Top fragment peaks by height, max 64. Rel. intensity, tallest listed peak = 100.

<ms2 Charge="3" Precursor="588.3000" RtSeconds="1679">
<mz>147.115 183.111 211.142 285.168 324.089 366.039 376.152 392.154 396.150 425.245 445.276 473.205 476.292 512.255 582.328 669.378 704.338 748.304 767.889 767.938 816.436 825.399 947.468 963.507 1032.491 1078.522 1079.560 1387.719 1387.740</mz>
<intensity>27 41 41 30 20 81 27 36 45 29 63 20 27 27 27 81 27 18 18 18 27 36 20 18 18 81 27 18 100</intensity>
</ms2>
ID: LDM(+15.99)PLVDFFSHGGALK
Reliability: 99%
Other contenders: n/a
Error: +1.2 ppm
Share of listed intensity explained: 52%
Fragment matches: y(1) (147.115), b(3) (376.152), y(5) (445.276), b(4) (473.205), y(6) (582.328), y(7) (669.378), y(14)++ (767.889), y(8) (816.436), y(15)++ (825.399), b(8) (947.468), y(9) (963.507), y(10) (1078.522), y(13) (1387.740)

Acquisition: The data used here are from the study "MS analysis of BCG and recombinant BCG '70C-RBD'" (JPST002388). Sample details: organism: Mycobacterium bovis BCG; medium: Sauton medium; extract: SDS-PAGE gel band, in-gel trypsin digest. Enzymatic digestion was performed using trypsin. Data acquired on TripleTOF 5600.